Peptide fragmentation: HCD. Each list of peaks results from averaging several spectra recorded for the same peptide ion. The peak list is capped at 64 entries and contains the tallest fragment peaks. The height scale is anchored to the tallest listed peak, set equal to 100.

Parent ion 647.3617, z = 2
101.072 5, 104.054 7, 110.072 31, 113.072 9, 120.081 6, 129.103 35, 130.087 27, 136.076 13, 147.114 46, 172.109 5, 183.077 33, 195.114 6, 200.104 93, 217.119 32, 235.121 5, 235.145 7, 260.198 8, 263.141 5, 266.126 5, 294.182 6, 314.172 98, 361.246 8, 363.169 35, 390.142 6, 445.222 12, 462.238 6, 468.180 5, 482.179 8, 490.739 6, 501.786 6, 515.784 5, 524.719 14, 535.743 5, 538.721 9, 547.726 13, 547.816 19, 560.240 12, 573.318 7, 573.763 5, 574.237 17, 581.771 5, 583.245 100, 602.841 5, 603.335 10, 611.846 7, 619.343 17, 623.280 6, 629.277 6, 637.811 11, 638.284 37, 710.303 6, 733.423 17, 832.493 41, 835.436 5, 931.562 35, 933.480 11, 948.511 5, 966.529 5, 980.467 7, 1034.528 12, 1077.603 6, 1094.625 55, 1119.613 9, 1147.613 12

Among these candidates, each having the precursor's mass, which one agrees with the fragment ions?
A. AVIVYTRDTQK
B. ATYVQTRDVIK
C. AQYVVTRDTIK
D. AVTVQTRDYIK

C

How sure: 0.99
Identified fragments:
200.104 → b2
1094.625 → y9
147.114 → y1
832.493 → y7
931.562 → y8
129.103 → y1-H2O
363.169 → b3
183.077 → b2-NH3
130.087 → y1-NH3
547.816 → y9^2
733.423 → y6
136.076 → imm Y
1147.613 → b10
1034.528 → b9
933.480 → b8
603.335 → y10-NH3^2
1119.613 → a10
361.246 → y3
260.198 → y2
235.145 → int. YV-CO
611.846 → y10^2
462.238 → b4
1077.603 → y9-NH3
263.141 → int. YV
101.072 → imm Q
172.109 → a2
602.841 → y10-H2O^2